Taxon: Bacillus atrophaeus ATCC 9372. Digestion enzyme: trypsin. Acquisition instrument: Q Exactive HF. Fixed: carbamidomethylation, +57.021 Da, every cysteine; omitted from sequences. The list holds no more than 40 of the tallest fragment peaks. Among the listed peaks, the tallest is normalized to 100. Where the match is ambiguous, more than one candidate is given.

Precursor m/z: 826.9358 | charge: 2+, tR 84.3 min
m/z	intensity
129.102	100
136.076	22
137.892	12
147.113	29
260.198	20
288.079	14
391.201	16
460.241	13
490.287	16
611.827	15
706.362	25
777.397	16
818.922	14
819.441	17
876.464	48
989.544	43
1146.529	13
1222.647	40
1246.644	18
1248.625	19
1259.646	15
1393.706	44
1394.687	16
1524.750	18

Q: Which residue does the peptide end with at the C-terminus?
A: Lysine (K).

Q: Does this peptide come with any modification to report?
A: No, none to report.

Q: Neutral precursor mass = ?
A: That works out to 1651.857 Da: (m/z − 1.00728) × 2.

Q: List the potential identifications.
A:
* KMFEQLGITDETLK (99%)

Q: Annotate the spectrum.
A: 129.102 y1-H2O; 876.464 y8; 1393.706 y12; 989.544 y9; 147.113 y1; 706.362 y6; 260.198 y2; 1246.644 y11; 1524.750 y13; 819.441 y7; 490.287 y4; 777.397 b6; 1146.529 b10-NH3

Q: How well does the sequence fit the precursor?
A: Error +4.8 ppm vs. calculated m/z 826.9318.